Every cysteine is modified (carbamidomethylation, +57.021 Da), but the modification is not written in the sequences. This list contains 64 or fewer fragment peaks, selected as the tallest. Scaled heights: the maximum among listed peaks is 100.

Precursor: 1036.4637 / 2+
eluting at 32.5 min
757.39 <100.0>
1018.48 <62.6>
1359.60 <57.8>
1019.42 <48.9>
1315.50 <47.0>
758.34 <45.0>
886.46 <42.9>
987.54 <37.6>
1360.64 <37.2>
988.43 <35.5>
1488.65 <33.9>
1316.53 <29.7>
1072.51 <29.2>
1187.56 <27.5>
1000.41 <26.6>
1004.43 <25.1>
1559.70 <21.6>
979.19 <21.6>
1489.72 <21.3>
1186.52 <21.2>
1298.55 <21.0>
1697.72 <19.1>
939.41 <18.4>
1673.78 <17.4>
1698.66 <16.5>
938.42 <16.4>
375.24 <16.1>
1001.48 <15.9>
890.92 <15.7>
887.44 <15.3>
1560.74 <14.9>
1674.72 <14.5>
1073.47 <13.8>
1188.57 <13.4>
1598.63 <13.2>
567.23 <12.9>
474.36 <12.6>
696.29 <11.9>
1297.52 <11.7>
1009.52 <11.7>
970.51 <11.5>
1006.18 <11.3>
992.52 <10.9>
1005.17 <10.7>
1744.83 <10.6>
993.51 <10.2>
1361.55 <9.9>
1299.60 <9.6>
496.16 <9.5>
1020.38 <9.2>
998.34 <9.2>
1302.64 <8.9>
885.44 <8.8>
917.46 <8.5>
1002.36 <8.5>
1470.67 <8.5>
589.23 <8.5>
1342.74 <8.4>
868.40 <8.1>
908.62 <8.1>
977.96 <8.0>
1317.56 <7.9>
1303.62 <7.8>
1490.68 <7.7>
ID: GGAAAANAEGDDGEEPADVSLR (very strong, 99%)
Theoretical neutral mass: 2070.9090 Da; Precursor mass error: +1.8 ppm; Explained intensity: 67%; Bond coverage: 14 of 21; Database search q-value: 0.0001; Source protein: Protein kinase domain-containing protein (CHLRE_03g164250v5, A0A2K3DWM0); Precursor neutral mass: 2070.913 Da
Marked peaks: 375.24 = y_3, 474.36 = y_4, 496.16 = b_7-NH3, 567.23 = b_8-NH3, 589.23 = y_5, 696.29 = b_9-NH3, 757.39 = y_7, 758.34 = y_7 isotope, 868.40 = b_11-NH3 or y_8-H2O, 885.44 = b_11, 886.46 = y_8, 887.44 = y_8 isotope, 908.62 = y_18++, 1000.41 = b_12, 1001.48 = b_12 isotope, 1072.51 = y_10, 1073.47 = y_10 isotope, 1186.52 = b_14, 1187.56 = y_11, 1188.57 = y_11 isotope, 1297.52 = b_15-H2O, 1298.55 = b_15-NH3, 1299.60 = b_15-NH3 isotope, 1302.64 = y_12, 1303.62 = y_12 isotope, 1315.50 = b_15, 1316.53 = b_15 isotope, 1359.60 = y_13, 1360.64 = y_13 isotope, 1470.67 = y_14-H2O, 1488.65 = y_14, 1489.72 = y_14 isotope, 1559.70 = y_15, 1560.74 = y_15 isotope, 1598.63 = b_18, 1673.78 = y_16, 1674.72 = y_16 isotope, 1697.72 = b_19, 1698.66 = b_19 isotope, 1744.83 = y_17

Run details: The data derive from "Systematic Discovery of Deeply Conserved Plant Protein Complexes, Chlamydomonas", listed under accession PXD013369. The sample is from Chlamydomonas reinhardtii. Sample conditions: run type: fraction series; material: whole cells; fraction: 50. Enzyme: trypsin. How were the ions fragmented? By CID. Fragment m/z values are accurate only to about 0.5.